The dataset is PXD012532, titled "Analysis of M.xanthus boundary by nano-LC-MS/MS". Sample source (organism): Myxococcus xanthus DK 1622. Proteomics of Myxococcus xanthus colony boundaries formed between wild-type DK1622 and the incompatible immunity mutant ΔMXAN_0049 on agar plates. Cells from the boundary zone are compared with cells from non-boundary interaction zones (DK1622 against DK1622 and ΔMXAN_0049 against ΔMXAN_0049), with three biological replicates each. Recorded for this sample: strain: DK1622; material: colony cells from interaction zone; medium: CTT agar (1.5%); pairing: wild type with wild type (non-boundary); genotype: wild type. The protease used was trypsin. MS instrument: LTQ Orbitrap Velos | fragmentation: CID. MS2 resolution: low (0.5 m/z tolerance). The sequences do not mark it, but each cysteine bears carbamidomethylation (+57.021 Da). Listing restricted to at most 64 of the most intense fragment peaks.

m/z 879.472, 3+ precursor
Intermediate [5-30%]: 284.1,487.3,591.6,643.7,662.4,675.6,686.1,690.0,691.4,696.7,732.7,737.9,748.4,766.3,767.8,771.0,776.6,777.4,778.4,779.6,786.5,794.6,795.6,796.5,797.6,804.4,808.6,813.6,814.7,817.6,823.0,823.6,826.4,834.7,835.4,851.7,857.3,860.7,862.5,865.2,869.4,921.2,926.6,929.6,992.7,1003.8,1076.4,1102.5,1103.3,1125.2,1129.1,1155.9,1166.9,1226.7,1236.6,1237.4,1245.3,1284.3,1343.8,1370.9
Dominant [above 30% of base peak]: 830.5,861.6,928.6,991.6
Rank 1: LNAAPTQVPVPADPVYLLDQ(deam)TATIK
Certainty: fair
Precursor neutral mass: 2635.394 Da
Explained peaks: 662.4 [y(6)] | 777.4 [y(7)] | 795.6 [b(8)] | 796.5 [b(8) isotope] | 808.6 [b(16)-H2O++] | 817.6 [b(16)++] | 823.6 [y(15)++] | 991.6 [b(10)] | 992.7 [b(10) isotope] | 1125.2 [y(21)-H2O++]